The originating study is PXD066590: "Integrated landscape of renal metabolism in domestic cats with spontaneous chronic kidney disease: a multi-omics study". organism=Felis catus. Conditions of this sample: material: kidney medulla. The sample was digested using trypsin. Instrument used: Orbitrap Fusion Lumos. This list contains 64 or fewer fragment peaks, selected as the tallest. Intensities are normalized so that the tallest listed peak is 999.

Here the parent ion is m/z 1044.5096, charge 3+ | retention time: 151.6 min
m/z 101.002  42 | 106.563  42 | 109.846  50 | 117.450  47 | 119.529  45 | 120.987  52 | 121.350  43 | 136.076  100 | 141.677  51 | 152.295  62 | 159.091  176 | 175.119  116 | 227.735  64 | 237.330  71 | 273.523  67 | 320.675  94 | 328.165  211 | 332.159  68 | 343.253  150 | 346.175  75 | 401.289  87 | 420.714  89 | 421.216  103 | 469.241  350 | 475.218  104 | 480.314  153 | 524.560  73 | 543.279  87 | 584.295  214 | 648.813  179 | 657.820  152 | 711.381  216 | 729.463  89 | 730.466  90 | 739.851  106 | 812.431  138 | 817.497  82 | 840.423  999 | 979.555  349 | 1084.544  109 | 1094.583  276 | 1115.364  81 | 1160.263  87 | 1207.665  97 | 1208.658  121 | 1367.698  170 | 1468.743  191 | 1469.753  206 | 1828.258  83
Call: [TMT6plex]-LHC[Carbamidomethyl]AEPFTEYWTC[Carbamidomethyl]IDYSSLQLLR
Reliability: 99%
Modifications: a TMT 6/10/11-plex tag on the N-terminus, carbamidomethylation on C3 and carbamidomethylation on C13
Molecular formula: C139[13C]4H212N33[15N]O41S2
Error: -0.8 ppm
Bond coverage: 16 of 22
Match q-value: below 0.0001
From protein: NADH dehydrogenase [ubiquinone] 1 alpha subcomplex subunit 8 (NDUFA8, A0ABI7XNX8)
Stretches of unproven order: T8-E9, Y10-W11, Y16-S17, S18-Q20
Explained peaks: 136.076 -> imm(Y), 159.091 -> imm(W), 175.119 -> y1, 320.675 -> b3^2, 328.165 -> internal-PFT-H2O, 343.253 -> b1, 346.175 -> internal-PFT, 401.289 -> y3, 420.714 -> b5^2, 469.241 -> b6^2, 475.218 -> internal-EPFT, 480.314 -> b2, 584.295 -> b8-H2O^2, 648.813 -> b9-H2O^2, 657.820 -> b9^2, 711.381 -> b4, 729.463 -> y6, 812.431 -> a5, 840.423 -> b5, 979.555 -> y8, 1084.544 -> b7, 1094.583 -> y9, 1207.665 -> y10, 1367.698 -> y11, 1468.743 -> y12, 1469.753 -> y12 13C